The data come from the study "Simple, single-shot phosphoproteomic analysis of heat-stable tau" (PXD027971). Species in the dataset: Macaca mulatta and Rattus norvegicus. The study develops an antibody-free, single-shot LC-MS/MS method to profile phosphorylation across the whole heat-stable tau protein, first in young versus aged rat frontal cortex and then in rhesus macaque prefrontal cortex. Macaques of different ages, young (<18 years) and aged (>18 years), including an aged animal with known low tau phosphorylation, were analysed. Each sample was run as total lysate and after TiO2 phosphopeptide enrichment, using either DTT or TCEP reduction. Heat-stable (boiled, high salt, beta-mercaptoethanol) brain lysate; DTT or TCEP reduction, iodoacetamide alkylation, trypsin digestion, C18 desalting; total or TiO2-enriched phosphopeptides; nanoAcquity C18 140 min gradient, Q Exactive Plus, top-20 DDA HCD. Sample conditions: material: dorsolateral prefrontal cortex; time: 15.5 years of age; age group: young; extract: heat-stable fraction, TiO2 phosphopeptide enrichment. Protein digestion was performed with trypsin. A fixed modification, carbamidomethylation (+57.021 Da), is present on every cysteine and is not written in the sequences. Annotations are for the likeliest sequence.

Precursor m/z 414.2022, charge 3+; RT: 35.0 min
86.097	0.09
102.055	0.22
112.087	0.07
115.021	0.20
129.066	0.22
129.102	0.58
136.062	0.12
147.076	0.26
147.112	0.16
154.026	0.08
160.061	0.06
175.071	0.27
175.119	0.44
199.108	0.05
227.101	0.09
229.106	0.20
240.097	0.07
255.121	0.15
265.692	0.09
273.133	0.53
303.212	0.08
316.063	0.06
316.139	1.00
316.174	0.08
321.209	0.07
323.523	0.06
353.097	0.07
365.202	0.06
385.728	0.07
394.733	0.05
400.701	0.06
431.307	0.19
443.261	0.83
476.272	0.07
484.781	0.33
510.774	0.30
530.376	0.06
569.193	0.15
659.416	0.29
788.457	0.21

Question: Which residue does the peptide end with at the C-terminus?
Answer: It is arginine (R).

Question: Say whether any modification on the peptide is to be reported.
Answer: Yes. Present: phosphorylation on T3.

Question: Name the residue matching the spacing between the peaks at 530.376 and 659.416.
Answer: Difference 129.040, in line with glutamate (E) (residue mass 129.043).

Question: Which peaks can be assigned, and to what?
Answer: y1 +R 175.12, y2 +K 303.21, y3 +K 431.31, y4 +V 530.38, y4²⁺ 265.69, y5 +E 659.42, y6 +E 788.46, y6²⁺ 394.73, y7²⁺ +P 443.26, b2 +SS 175.07, y5-H2O²⁺ 321.21, y6-H2O²⁺ 385.73, y8-H3PO4²⁺ 484.78, a2 147.08, internal PE-CO 199.11, internal PE 227.10, imm E 102.06, imm R-NH3 112.09

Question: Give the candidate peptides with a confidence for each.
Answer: SST(+79.97)PEEVKKR - firm